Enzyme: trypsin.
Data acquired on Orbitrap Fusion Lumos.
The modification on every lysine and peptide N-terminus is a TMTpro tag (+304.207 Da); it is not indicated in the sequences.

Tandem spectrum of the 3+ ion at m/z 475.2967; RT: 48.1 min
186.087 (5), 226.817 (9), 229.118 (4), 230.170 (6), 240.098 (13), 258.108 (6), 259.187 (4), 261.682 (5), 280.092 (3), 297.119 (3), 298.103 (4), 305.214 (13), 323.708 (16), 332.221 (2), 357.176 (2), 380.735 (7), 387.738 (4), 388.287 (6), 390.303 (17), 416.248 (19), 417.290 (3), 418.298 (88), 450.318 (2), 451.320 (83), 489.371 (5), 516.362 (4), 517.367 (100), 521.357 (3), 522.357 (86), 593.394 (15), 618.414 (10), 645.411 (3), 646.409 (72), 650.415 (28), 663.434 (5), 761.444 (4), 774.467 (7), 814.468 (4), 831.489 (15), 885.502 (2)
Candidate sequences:
#1 IVEQGAAK [99%]
Modifications: only the fixed ones; Calculated monoisotopic mass: 1422.8692 Da; Error: -0.6 ppm; Bonds covered: 7 of 7; Order not shown by the fragments: none
Fragment matches:
* 517.37 = b2
* 418.30 = b1
* 522.36 = y2
* 451.32 = y1
* 646.41 = b3
* 650.42 = y4
* 390.30 = a1
* 593.39 = y3
* 831.49 = b5
* 305.21 = intact tag
* 240.10 = internal EQ-H2O
* 618.41 = a3
* 774.47 = b4
* 258.11 = internal EQ
* 489.37 = a2
* 186.09 = internal QG
* 261.68 = y2++
* 761.44 = y5-NH3
* 814.47 = b5-NH3
* 229.12 = internal VE
* 357.18 = internal VEQ
* 885.50 = b6-NH3